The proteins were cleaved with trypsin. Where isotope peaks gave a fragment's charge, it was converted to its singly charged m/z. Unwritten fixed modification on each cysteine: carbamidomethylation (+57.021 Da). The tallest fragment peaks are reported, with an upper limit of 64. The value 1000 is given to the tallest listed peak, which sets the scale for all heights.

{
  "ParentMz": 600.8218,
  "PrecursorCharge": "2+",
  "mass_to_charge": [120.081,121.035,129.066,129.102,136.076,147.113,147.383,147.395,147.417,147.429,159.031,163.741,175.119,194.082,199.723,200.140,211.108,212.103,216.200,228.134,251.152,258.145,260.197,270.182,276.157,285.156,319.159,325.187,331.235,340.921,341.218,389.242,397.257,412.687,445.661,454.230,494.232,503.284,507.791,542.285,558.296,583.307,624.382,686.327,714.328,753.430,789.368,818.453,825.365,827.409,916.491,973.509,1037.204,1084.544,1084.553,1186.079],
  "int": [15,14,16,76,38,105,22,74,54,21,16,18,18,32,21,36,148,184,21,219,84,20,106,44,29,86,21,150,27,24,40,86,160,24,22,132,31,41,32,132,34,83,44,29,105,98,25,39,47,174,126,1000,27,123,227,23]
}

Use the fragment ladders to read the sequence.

Precursor at m/z 600.8218 and 2+, hence neutral mass 1199.629 Da.

From the C-terminus, the y series, with water plus one proton (19.018) as its origin:
y1 147.113: +128.095 = K
y2 260.197: +113.084 = L/I
y3 397.257: +137.060 = H
y5 624.382: +227.125 = a gap that could be A + R, or L/I + N, or Q + V
y6 753.430: +129.048 = E
y7 916.491: +163.061 = Y
y8 973.509: +57.018 = G
Subtract the last y ion from the whole peptide (MH+): 227.13 = a gap that could be A + R, or L/I + N, or Q + V

b-ion series, N-terminus onward, starting at 1.007 (a proton):
b2 228.134: +227.127 = a gap that could be A + R, or L/I + N, or Q + V
b3 285.156: +57.022 = G

Combined: [gap 227.127]GYE[gap 227.125]HLK. These steps give only the mass of each gap. I and L are not distinguished.

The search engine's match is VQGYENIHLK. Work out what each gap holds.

VQ weighs 227.127, for the gap of 227.127.
NI weighs 227.127, for the gap of 227.125.
The whole peptide comes to 1199.630 Da, against 1199.629 measured.

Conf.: 99%
Assignments:
y1-H2O 129.102
Y immonium 136.076
y1 147.113
a2 200.140
b2-NH3 211.108
b2 228.134
int. IH 251.152
y2 260.197
b3 285.156
y3 397.257
y9-H2O²⁺ 542.285
y5 624.382
y6 753.430
y7 916.491
y8 973.509
y9-NH3 1084.544